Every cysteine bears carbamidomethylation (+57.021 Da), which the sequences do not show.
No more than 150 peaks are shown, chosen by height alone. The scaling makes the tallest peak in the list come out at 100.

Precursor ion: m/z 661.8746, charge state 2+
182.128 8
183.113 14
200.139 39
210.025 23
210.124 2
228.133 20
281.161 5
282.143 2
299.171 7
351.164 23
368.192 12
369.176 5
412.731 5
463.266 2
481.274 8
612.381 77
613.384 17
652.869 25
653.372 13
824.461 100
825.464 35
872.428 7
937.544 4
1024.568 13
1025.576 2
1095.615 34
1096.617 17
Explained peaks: 824.461 [y8], 612.381 [y6], 200.139 [a2], 825.464 [y8 isotope], 1095.615 [y11], 652.869 [precursor-H2O 2+], 228.133 [b2], 613.384 [y6 isotope], 1096.617 [y11 isotope], 653.372 [precursor-H2O 2+ isotope], 1024.568 [y10], 368.192 [b4-H2O], 481.274 [b5-H2O], 299.171 [b3], 412.731 [y8 2+], 281.161 [b3-H2O], 369.176 [b4-NH3], 937.544 [y9], 210.124 [b2-H2O], 282.143 [b3-NH3], 1025.576 [y10 isotope]
Best hit: QVASLPDPVGAIR, 0.90
Chemical formula: C58H99N17O18
Precursor error: -0.6 ppm
Share of listed intensity explained: 85%
Bonds covered: 5 of 12
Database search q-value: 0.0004
Protein match: Gamma-glutamyl phosphate reductase (proA, Q88DL4)
Taxon: Pseudomonas putida
Measured neutral mass: 1321.735 Da

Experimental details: The sample derives from Pseudomonas putida KT2440. For digestion, trypsin was used. Measured on LTQ Orbitrap XL.